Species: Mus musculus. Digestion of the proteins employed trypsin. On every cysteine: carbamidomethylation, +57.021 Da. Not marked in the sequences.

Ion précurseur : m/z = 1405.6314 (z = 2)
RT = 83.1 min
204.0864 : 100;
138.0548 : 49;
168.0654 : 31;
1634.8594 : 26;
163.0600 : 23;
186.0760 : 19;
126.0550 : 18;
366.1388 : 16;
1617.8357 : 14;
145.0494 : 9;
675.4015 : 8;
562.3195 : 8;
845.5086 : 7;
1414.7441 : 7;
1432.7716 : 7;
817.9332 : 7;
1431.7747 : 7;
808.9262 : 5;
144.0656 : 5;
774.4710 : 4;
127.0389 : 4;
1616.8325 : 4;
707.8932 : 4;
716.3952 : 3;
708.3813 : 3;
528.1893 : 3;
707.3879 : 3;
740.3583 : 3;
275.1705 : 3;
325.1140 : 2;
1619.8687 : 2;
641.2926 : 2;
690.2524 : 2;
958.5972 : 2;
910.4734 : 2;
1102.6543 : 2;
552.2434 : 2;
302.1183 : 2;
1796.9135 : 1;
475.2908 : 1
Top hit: QSN(HexNAc2Hex6)GSIAVISSLAGK 90%
Molecular formula: C112H192N20O62; Calculated monoisotopic mass: 2809.2486 Da; Error: -0.1 ppm; Matched intensity: 75%; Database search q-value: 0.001; Species: Mus musculus; Residues whose order the peaks leave open: Q1-N3, G4-S5, S11-L12, A13-K15
Annotated peaks: HexNAc fragment oxonium = 138.05, HexNAc fragment oxonium = 144.07, HexNAc-2H2O oxonium = 168.07, HexNAc-H2O oxonium = 186.08, HexNAc oxonium = 204.09, y3 = 275.17, HexHexNAc oxonium = 366.14, y5 = 475.29, Hex2HexNAc oxonium = 528.19, y6 = 562.32, b7-NH3 = 641.29, y7 = 675.40, Y0 2+ = 716.40, b8-NH3 = 740.36, y8 = 774.47, Y1 2+ = 817.93, y9 = 845.51, y10 = 958.60, y12 = 1102.65, Y0 = 1431.77, Y0 M+1 = 1432.77, Y1 = 1634.86